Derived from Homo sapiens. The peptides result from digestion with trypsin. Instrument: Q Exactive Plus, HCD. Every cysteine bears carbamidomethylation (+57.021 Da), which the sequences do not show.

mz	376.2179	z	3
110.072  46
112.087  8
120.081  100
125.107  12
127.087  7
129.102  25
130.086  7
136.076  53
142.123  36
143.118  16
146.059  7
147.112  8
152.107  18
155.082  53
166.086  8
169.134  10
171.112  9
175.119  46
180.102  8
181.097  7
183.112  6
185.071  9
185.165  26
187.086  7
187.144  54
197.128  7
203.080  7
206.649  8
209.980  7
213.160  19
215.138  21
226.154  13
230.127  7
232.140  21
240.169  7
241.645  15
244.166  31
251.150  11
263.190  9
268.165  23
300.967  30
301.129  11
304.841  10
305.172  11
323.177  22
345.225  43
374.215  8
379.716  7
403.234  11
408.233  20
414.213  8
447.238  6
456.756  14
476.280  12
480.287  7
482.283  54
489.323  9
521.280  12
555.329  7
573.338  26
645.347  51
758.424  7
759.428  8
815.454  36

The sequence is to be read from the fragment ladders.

The precursor appears at m/z 376.2179 with charge 3+; its neutral mass is 1125.632 Da.

Stepping through the y ions from the C-terminus, beginning from water plus a proton (19.018):
y1 175.119: +156.101 = R
y2 232.140: +57.021 = G
y3 345.225: +113.085 = L/I
y4 482.283: +137.058 = H
y5 645.347: +163.064 = Y
y6 758.424: +113.077 = L/I
y7 815.454: +57.030 = G
From the last y ion to the intact peptide (MH+): 311.19 = a stretch that the mass alone does not identify

Sequence with mass gaps: [311.19 Da]GLYHLGR. Mass does not tell L from I, so L stands for either.

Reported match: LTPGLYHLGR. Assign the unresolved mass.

311.19: LTP, 311.185 by calculation
The whole peptide comes to 1125.629 Da, against 1125.632 measured.

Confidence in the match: 99%
Fragment assignments:
mz,ion
175.119,y1 +R
232.140,y2 +G
345.225,y3 +L
482.283,y4 +H
241.645,y4^2
645.347,y5 +Y
323.177,y5^2
758.424,y6 +L
379.716,y6^2
815.454,y7 +G
408.233,y7^2
456.756,y8^2 +P
304.841,y8^3
215.138,b2 +LT
197.128,b2-H2O
187.144,a2
127.087,int PG-CO
143.118,int GL-CO
155.082,int PG
171.112,int GL
251.150,int HL
268.165,int PGL
301.129,int YH
414.213,int LYH
110.072,Imm-H
112.087,Imm-R-NH3
136.076,Imm-Y